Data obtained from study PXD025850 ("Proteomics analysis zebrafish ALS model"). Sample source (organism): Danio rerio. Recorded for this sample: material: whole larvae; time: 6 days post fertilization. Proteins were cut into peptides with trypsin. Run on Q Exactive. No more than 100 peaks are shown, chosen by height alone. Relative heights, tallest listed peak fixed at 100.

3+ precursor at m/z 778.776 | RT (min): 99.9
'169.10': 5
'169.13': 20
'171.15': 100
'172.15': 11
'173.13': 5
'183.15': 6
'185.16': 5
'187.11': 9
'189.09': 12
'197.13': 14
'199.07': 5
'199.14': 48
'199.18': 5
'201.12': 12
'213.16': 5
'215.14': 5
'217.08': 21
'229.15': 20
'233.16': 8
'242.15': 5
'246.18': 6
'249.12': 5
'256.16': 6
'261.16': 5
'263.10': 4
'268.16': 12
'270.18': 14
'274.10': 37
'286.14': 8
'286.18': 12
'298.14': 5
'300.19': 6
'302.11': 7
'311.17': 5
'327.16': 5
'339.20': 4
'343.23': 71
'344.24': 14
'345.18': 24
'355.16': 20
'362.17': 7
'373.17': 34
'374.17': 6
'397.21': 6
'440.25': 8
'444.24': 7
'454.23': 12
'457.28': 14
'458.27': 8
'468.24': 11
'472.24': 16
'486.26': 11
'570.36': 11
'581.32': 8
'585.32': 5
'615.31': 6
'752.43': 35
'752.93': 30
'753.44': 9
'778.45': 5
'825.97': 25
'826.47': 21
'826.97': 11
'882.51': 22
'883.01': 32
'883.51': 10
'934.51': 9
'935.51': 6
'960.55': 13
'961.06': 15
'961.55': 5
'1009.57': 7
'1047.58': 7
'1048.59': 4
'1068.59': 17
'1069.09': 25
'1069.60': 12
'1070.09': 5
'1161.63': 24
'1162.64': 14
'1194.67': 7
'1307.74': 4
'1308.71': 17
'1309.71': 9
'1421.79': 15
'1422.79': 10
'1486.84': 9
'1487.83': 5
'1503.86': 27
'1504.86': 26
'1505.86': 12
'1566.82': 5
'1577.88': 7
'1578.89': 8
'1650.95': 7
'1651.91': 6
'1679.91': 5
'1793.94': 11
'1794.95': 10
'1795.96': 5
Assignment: VVSEGVLFPLQRPNVELNPVK
Reliability: near certain, 99%
Competing matches: n/a
PTMs: none
Molecular formula: C107H176N28O30
Theoretical neutral mass: 2333.3107 Da
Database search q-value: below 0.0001
From protein: Complement C3a.1 precursor (c3a.1, A0A8M1P7C1)
Neutral mass: 2333.306 Da
Matched peaks: 169.10: int VS-18, 169.13: int PV-28, 171.15: a2, 172.15: a2 M+1, 185.16: int VL-28, 187.11: int VS, 189.09: int SE-28, 197.13: int PV, 199.07: int SE-18, 199.14: b2, 213.16: int VL, 217.08: int SE, 229.15: y2-17, 233.16: int LF-28, 242.15: int LQ, 246.18: y2, 261.16: int LF, 268.16: b3-18, 270.18: int GVL, 274.10: int SEG, 286.14: int EGV, 286.18: b3, 311.17: int PNV, 339.20: int PLQ, 343.23: y3, 344.24: y3 M+1, 373.17: int VSEG, 374.17: int VSEG M+1, 397.21: b4-18, 444.24: a5, 454.23: b5-18, 457.28: y4, 472.24: b5, 570.36: y5, 752.43: y13^2, 752.93: y13^2 M+1, 753.44: y13^2 M+2, 825.97: y14^2, 826.47: y14^2 M+1, 826.97: y14^2 M+2, 882.51: y15^2, 883.01: y15^2 M+1, 883.51: y15^2 M+2, 960.55: y17^2, 961.06: y17^2 M+1, 961.55: y17^2 M+2, 1009.57: y9, 1068.59: y19^2, 1069.09: y19^2 M+1, 1069.60: y19^2 M+2, 1070.09: y19^2 M+3, 1307.74: b12-18, 1486.84: y13-17, 1487.83: y13-17 M+1, 1503.86: y13, 1504.86: y13 M+1, 1505.86: y13 M+2